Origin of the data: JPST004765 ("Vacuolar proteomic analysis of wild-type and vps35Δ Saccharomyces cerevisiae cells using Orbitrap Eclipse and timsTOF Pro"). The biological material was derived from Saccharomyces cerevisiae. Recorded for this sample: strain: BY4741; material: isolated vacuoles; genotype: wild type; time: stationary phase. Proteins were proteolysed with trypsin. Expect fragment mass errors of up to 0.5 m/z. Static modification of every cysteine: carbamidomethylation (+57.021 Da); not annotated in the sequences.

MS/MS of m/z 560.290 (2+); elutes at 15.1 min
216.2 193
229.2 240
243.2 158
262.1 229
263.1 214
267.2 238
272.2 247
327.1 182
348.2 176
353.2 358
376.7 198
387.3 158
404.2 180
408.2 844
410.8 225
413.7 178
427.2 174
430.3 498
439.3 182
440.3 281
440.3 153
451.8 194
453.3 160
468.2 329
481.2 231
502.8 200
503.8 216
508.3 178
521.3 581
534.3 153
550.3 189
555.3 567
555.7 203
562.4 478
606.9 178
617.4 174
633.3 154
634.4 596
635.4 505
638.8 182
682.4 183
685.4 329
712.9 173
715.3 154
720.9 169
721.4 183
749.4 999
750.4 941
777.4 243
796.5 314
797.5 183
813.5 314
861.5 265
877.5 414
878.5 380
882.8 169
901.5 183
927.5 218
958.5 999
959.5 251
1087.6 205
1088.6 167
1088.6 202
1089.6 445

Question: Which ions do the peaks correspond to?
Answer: b2+ (243.2) | b3-H2O+ (353.2) | y3+ (408.2) | y7++ (439.3) | b4-H2O+ (468.2) | y4+ (521.3) | y5-NH3+ (617.4) | y5+ (634.4) | y6+ (749.4) | y7+ (877.5)

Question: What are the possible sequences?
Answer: EIQDLLM(ox)NK
Certainty: 98%

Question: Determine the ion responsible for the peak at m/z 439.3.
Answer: The peak at m/z 439.3 is y7++: the last 7 residues (QDLLMNK), charge 2+.

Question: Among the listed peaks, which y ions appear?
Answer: y3, y4, y5, y6 and y7.